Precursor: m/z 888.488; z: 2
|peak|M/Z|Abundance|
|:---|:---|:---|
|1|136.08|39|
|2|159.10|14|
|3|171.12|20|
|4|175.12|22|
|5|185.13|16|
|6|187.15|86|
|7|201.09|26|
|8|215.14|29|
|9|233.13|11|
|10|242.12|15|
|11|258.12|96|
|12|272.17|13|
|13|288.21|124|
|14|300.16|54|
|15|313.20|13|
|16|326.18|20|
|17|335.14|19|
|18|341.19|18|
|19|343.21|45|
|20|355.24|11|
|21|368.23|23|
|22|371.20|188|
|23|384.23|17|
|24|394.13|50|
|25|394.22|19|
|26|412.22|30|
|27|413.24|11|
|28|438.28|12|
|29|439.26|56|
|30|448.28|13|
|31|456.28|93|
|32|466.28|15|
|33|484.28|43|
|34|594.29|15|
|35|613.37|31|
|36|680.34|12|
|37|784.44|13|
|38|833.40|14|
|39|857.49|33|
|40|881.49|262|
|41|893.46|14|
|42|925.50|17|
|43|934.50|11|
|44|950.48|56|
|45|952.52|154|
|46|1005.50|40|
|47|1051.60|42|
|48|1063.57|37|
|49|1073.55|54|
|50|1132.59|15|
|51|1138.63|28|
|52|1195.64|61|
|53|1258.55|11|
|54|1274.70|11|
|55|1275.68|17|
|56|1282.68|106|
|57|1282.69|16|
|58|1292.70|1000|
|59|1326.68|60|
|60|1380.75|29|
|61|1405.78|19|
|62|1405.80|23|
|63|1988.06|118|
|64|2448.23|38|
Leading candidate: LGEALPGSVAPGNPLDLR - 0.99
Modified residues: none | Intensity explained: 71% | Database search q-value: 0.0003 | From protein: Protein lysine acetyltransferase (pat, A0A7H8UE80) | Location: 326-343 | Species: Enterobacter cloacae | Observed mass: 1774.961 Da | Order not fixed by the main ion series: L1-G2, G12-N13, P14-D16
Fragment annotation:
175.12: y1 +R
288.21: y2 +L
613.37: y5 +PLD
784.44: y7 +GN
881.49: y8 +P
952.52: y9 +A
1051.60: y10 +V
1138.63: y11 +S
1195.64: y12 +G
1292.70: y13 +P
1405.78: y14 +L
171.12: b2 +LG
300.16: b3 +E
371.20: b4 +A
484.28: b5 +L
934.50: y9-H2O
1274.70: y13-H2O
1275.68: y13-NH3
466.28: b5-H2O
272.17: a3
343.21: a4
456.28: a5
185.13: internal-AL
201.09: internal-EA
242.12: internal-PGS
258.12: internal-GEA
326.18: internal-PLD
341.19: internal-PGSV
412.22: internal-PGSVA
439.26: internal-PLDL
594.29: internal-PGNPLD

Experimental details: Species sampled: Enterobacter cloacae. Recorded for this sample: strain: ATCC 23355; material: cell lysate; extract: streptavidin enrichment of click-labelled proteins. The peptides come from proteins digested with trypsin. The measurements were made on Q Exactive Plus. Fragment peaks have been charge-reduced to 1+ wherever their charge could be determined.